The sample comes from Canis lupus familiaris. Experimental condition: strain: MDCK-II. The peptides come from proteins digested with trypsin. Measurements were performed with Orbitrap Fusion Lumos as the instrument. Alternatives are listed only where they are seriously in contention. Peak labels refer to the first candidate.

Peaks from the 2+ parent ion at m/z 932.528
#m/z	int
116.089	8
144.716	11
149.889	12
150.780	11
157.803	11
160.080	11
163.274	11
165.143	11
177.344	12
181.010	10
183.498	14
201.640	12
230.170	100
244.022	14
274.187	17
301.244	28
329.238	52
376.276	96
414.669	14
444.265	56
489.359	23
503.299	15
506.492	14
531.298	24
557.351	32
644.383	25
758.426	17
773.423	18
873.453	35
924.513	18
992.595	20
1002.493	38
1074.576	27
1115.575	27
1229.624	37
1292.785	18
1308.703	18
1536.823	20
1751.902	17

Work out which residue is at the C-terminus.
K = lysine.

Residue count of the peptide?
Residue count: 13.

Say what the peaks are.
m/z 376.276: y1+ +K(tmt)
m/z 329.238: b1+ +(tmt)-V
m/z 557.351: b3+ +LD
m/z 644.383: b4+ +S
m/z 773.423: b5+ +E
m/z 1074.576: b8+ +MVA
m/z 301.244: a1+
m/z 230.170: cleaved tag

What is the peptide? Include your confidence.
#1 (tmt)-VLDSEMVAVVTDK(tmt) - firm

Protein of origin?
Semaphorin-3C (SEMA3C, A0A8C0MSG3), residues 661 to 673.

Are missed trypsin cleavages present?
It has none.

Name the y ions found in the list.
y1.